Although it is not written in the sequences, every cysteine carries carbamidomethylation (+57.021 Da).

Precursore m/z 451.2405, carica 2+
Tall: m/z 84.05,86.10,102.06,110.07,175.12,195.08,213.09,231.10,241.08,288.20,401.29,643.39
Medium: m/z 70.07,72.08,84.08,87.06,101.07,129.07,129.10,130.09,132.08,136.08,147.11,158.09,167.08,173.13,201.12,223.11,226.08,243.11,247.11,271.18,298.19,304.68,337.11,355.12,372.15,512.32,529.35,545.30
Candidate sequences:
#1 EENQILR (confident)
Modified residues: none | Chemical formula: C37H64N12O14 | Theoretical neutral mass: 900.4665 Da | Precursor error: -0.1 ppm | Matched intensity: 64% | Cleavages seen: 5 of 6 | Measured neutral mass: 900.466 Da | Stretches of unproven order: none
Assigned peaks: 84.05 is imm. E-H2O, 86.10 is imm. L/I, 87.06 is imm. N, 101.07 is imm. Q, 102.06 is a1, 158.09 is y1-NH3, 175.12 is y1, 231.10 is a2, 241.08 is b2-H2O, 243.11 is int(NQ), 271.18 is y2-NH3, 288.20 is y2, 355.12 is b3-H2O, 372.15 is int(ENQ), 401.29 is y3, 512.32 is y4-NH3, 529.35 is y4, 643.39 is y5

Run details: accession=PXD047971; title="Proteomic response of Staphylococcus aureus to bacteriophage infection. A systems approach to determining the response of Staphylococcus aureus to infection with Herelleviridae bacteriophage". Organism of origin: Staphylococcus aureus. Experimental condition: strain: SA191REV (sequence type 239); material: cells; medium: LB. The protease here was trypsin. The mass spectrometer was Q Exactive HF.